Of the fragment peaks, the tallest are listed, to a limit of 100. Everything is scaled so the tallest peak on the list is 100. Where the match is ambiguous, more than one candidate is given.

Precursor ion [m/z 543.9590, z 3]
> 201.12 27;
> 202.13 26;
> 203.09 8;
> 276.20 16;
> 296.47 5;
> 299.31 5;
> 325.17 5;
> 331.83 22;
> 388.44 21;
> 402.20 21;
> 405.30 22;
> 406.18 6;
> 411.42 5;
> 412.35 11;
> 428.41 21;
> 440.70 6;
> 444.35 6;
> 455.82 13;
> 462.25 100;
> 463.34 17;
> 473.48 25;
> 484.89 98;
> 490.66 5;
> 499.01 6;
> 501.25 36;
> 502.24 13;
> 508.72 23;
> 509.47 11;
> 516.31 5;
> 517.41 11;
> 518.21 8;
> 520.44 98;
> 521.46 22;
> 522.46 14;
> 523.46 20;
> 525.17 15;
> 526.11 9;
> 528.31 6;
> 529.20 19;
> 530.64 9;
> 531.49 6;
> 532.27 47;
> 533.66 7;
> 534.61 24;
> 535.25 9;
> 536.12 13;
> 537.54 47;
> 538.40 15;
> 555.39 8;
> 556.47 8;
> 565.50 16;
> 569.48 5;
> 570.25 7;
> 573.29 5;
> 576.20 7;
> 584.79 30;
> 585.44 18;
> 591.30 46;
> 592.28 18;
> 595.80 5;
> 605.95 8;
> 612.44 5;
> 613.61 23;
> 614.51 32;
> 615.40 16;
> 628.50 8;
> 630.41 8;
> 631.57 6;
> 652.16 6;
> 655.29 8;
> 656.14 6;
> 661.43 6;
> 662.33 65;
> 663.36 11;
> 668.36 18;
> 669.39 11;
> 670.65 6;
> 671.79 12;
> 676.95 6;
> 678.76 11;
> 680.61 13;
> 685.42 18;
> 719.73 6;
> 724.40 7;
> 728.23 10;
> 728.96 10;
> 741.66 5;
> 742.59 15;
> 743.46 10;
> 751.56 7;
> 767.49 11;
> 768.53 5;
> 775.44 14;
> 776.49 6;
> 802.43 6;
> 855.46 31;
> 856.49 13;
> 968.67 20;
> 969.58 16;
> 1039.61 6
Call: AGAAMVIAGLIAEGETR
Confidence in the match: very high
Calculated mass: 1628.8556 Da
Explained intensity: 55%
Protein match: UDP-N-acetylglucosamine 1-carboxyvinyltransferase (murA, A0AAC9QS47)
Location: 373-389
Precursor neutral mass: 1628.855 Da
Order not shown by the fragments: A1-G2, G9-L10, T16-R17
Peak assignments:
276.20 y2 +TR
405.30 y3 +E
462.25 y4 +G
591.30 y5 +E
662.33 y6 +A
331.83 y6++
775.44 y7 +I
388.44 y7++
473.48 y9++ +GL
508.72 y10++ +A
565.50 y11++ +I
680.61 y13++ +MV
751.56 y15++ +AA
402.20 b5
501.25 b6 +V
685.42 b8 +IA
855.46 b10 +GL
428.41 b10++
968.67 b11 +I
484.89 b11++
1039.61 b12 +A
520.44 b12++
584.79 b13++ +E
613.61 b14++ +G
573.29 y5-H2O
724.40 b9-H2O
614.51 b7 or y12++
406.18 y3 M+1
463.34 y4 M+1
502.24 b6 M+1
592.28 y5 M+1
663.36 y6 M+1
776.49 y7 M+1
856.49 b10 M+1

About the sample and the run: Origin (species): Eubacterium limosum. Experimental condition: strain: ATCC 8486; material: cells; medium: defined medium with 50 mM proline betaine; treatment: growth substrate proline betaine. The peptides come from proteins digested with trypsin. The instrument used was Orbitrap Fusion. Fragment masses are of low resolution, good to about 0.5 m/z.